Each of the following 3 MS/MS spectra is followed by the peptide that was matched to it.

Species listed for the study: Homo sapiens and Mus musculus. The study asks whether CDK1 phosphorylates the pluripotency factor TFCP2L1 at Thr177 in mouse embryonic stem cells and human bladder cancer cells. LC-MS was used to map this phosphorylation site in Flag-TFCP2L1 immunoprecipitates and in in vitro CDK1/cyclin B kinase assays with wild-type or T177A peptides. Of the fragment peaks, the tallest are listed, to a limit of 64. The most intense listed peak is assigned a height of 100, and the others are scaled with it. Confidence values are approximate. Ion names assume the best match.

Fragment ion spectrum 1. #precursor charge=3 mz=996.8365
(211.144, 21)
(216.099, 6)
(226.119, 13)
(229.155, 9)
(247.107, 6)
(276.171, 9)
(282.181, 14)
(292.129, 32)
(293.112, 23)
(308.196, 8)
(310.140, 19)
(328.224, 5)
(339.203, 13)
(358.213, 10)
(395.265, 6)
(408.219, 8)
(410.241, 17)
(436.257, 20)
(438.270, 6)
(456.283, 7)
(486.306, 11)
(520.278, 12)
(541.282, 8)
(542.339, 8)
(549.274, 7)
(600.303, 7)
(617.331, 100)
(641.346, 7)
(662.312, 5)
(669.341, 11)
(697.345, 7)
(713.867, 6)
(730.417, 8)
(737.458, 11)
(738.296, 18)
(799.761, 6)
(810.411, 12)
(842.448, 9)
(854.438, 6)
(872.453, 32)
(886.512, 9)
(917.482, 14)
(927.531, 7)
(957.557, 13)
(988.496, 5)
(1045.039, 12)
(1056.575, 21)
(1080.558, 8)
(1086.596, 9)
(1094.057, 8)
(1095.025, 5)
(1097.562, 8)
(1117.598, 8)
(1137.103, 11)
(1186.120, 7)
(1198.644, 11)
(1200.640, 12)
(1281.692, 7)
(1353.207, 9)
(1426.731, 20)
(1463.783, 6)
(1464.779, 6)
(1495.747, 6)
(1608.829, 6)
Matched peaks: y2 (310.140) | y4 (520.278) | y5 (617.331) | y6 (730.417) | y7 (886.512) | y8 (957.557) | y9 (1086.596) | y10 (1200.640) | y12 (1426.731) | y12 2+ (713.867) | b3 (282.181) | b4 (395.265) | b5 (542.339) | b8 (927.531) | b9 (1056.575) | b11 (1281.692) | b11 2+ (641.346) | y2-H2O (292.129) | y2-NH3 (293.112) | y5-NH3 (600.303) | y13-H3PO4 (1495.747) | y14-H3PO4 (1608.829) | y16-H3PO4 2+ (917.482) | y23-H3PO4 2+ (1353.207) | b13-H3PO4 (1463.783) | b19-H3PO4 2+ (1080.558) | b20-H3PO4 2+ (1137.103) | LP internal (211.144) | PQ internal (226.119) | FK internal (276.171) | LPP internal (308.196) | PQL internal (339.203) | PIF internal (358.213) | PPLQ internal (436.257) | PIFK internal (486.306) | b13-H3PO4 isotope (1464.779)
Leading candidate: ALPIFKQEEPQLS(ph)PENEARLPPLQY selected as M+1 (99%)
Backbone bonds with an ion: 15 of 24
Neutral mass: 2987.488 Da (M+1 peak)

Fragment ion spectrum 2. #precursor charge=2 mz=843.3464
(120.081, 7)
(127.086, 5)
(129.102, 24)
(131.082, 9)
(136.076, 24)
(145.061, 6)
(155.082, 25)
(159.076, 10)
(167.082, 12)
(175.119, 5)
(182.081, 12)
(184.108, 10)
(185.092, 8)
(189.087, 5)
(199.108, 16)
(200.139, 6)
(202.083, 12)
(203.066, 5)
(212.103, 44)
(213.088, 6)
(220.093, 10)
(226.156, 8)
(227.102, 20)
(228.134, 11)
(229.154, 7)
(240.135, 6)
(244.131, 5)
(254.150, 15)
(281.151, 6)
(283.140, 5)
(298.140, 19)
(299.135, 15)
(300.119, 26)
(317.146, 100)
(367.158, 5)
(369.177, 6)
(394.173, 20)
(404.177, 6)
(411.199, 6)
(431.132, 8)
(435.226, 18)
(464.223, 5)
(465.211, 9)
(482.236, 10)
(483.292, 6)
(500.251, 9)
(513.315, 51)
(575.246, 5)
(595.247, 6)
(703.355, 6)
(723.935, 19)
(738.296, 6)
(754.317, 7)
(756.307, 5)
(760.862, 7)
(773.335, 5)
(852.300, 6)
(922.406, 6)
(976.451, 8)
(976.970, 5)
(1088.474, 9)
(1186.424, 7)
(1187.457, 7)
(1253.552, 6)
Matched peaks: y2 (220.093) | y3 (317.146) | y4 (404.177) | y6 (575.246) | y7 (738.296) | y9 (922.406) | y11 (1186.424) | b2 (228.134) | b5 (500.251) | y2-H2O (202.083) | y2-NH3 (203.066) | y3-H2O (299.135) | y3-NH3 (300.119) | y11-H3PO4 (1088.474) | b4-H2O (411.199) | b5-H2O (482.236) | a2 (200.139) | immonium Y (136.076)
Leading candidate: QVNSAPS(ph)PSYNGSPNS (85%); or QVNS(ph)APSPSYNGSPNS (5%); or QVNSAPSPS(ph)YNGSPNS (5%)
Backbone bonds with an ion: 8 of 15
Neutral mass: 1684.678 Da

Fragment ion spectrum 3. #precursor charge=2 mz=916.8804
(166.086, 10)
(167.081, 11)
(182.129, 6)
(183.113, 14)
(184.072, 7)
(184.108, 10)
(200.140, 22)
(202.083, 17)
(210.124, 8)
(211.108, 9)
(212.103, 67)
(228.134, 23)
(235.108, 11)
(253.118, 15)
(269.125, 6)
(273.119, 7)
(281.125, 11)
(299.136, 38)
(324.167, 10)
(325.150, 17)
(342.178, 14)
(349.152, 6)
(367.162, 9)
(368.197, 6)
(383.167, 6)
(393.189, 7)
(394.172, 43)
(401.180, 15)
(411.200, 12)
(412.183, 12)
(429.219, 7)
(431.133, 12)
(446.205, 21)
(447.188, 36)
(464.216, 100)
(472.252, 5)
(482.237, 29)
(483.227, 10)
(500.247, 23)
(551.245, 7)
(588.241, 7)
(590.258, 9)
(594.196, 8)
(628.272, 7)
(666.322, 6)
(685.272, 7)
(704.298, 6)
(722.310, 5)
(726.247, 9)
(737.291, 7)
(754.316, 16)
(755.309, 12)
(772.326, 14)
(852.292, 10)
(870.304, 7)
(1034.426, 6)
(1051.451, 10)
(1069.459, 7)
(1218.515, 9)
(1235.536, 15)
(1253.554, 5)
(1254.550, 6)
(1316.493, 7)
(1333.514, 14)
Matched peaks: y1 (166.086) | y2 (253.118) | y3 (367.162) | y4 (464.216) | y5 (551.245) | y7 (722.310) | y10 (1069.459) | y12 (1333.514) | b2 (228.134) | b3 (342.178) | b5 (500.247) | y2-H2O (235.108) | y3-H2O (349.152) | y4-H2O (446.205) | y4-NH3 (447.188) | y6-H2O (590.258) | y7-H2O (704.298) | y10-H2O (1051.451) | y12-H3PO4 (1235.536) | y12-NH3 (1316.493) | b2-H2O (210.124) | b2-NH3 (211.108) | b3-H2O (324.167) | b3-NH3 (325.150) | b4-H2O (411.200) | b4-NH3 (412.183) | b5-H2O (482.237) | b7-H3PO4 (666.322) | a2 (200.140) | a5 (472.252) | NS-H2O internal (184.072) | PN-CO internal (184.108) | NS internal (202.083) | PN internal (212.103) | NSA internal (273.119) | SPN-H2O internal (281.125) | SPN internal (299.136) | PS(ph)PSYN internal (726.247)
Leading candidate: QVNSAPS(ph)PSYNGSPNSF (95%)
Backbone bonds with an ion: 10 of 16
Neutral mass: 1831.746 Da